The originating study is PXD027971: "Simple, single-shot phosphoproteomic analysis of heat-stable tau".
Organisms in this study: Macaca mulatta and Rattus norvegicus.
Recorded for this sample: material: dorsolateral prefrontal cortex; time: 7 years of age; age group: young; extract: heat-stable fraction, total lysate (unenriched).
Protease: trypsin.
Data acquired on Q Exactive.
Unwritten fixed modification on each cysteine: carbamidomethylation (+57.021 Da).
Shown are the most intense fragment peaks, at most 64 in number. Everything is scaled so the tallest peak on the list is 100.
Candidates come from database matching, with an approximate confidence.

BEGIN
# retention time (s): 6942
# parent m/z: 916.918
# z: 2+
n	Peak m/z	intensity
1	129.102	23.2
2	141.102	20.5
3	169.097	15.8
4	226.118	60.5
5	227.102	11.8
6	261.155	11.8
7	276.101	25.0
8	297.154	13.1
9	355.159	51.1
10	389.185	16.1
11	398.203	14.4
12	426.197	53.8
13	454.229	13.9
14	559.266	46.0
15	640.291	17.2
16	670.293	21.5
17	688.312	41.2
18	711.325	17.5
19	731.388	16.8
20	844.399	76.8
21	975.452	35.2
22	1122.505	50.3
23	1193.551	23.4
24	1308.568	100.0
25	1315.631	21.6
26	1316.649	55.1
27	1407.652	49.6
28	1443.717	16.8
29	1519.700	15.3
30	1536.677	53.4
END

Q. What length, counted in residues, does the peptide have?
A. 17 residues long.

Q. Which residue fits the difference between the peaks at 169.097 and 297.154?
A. Gap 128.057: glutamine (Q), residue mass 128.059.

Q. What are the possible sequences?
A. APQEVDAFMGVESGHMK (prob. 99%)

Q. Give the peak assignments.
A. y1-H2O (129.102), a2 (141.102), b2 (169.097), internal PQ (226.118), b3 (297.154), internal PQE (355.159), a4 (398.203), b4 (426.197), internal PQEV (454.229), y5 (559.266), b6 (640.291), y6-H2O (670.293), y6 (688.312), b7 (711.325), y8 (844.399), y9 (975.452), y10 (1122.505), y11 (1193.551), y12 (1308.568), y13 (1407.652), y14 (1536.677)

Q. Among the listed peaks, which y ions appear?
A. y5, y6, y8, y9, y10, y11, y12, y13 and y14.

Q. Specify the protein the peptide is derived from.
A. Microtubule-associated protein (MAP2, F6Y384, Macaca mulatta), residues 1084 to 1100; it is shared, with other genes numbering 1.